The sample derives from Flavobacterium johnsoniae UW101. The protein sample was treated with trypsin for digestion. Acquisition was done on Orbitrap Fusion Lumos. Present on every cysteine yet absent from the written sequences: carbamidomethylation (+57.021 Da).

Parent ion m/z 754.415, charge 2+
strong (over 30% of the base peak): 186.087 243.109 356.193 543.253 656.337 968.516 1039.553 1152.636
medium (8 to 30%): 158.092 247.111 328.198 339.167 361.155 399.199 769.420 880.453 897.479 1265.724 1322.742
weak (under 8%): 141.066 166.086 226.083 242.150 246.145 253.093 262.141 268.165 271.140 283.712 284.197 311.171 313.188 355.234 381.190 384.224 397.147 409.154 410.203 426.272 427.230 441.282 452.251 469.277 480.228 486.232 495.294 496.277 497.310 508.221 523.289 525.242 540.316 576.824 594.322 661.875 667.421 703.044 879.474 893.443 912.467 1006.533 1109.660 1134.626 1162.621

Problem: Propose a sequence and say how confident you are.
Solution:
#1 NAGILAAQIIGSHDK (99%)

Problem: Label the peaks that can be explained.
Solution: 262.141 [y2+], 399.199 [y3+], 486.232 [y4+], 543.253 [y5+], 656.337 [y6+], 769.420 [y7+], 897.479 [y8+], 968.516 [y9+], 1039.553 [y10+], 1152.636 [y11+], 576.824 [y11++], 1265.724 [y12+], 1322.742 [y13+], 661.875 [y13++], 186.087 [b2+], 243.109 [b3+], 356.193 [b4+], 469.277 [b5+], 540.316 [b6+], 381.190 [y3-H2O+], 525.242 [y5-H2O+], 879.474 [y8-H2O+], 880.453 [y8-NH3+], 1134.626 [y11-H2O+], 226.083 [b3-NH3+], 339.167 [b4-NH3+], 452.251 [b5-NH3+], 523.289 [b6-NH3+], 594.322 [b7-NH3+], 158.092 [a2+], 328.198 [a4+], 441.282 [a5+], 242.150 [QI internal], 253.093 [HD internal], 271.140 [AAQ internal], 284.197 [GIL internal], 313.188 [AQI internal], 355.234 [QII internal], 384.224 [LAAQ internal], 397.147 [GSHD internal], 426.272 [AQII internal]